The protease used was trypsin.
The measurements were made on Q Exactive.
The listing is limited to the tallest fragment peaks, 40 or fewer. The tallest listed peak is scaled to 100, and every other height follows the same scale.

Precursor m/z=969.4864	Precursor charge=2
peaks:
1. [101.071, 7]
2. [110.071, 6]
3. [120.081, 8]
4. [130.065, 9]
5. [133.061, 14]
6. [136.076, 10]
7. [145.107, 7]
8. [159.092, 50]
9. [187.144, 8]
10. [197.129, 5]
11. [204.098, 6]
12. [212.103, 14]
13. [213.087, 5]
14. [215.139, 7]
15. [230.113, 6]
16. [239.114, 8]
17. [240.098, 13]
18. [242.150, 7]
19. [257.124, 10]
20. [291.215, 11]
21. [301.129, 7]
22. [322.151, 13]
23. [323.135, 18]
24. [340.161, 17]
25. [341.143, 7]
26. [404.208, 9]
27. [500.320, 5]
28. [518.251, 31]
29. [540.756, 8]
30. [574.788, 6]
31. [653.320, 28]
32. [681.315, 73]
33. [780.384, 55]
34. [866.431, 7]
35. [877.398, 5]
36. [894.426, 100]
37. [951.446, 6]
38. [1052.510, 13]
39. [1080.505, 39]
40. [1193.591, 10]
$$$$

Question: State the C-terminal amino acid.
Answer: N (asparagine).

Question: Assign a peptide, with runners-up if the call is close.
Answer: [iTRAQ4plex]-VC[Carbamidomethyl]NYVNWIQQTIAAN (99%)

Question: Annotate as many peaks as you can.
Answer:
894.426,b6
681.315,b4
780.384,b5
159.092,immonium W
1080.505,b7
518.251,b3
653.320,a4
212.103,int. QT-H2O
133.061,y1
1052.510,a7
257.124,y3-H2O
136.076,immonium Y
1193.591,b8
404.208,b2
187.144,int. TI-CO
101.071,immonium Q
301.129,int. NW
242.150,int. IQ
215.139,int. TI
866.431,a6
230.113,int. QT
204.098,y2
877.398,b6-NH3
197.129,int. TI-H2O

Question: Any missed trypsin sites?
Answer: None were missed.

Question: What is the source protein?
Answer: Trypsin (P00761, Sus scrofa), residues 217 to 231.

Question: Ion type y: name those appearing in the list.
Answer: y1 and y2.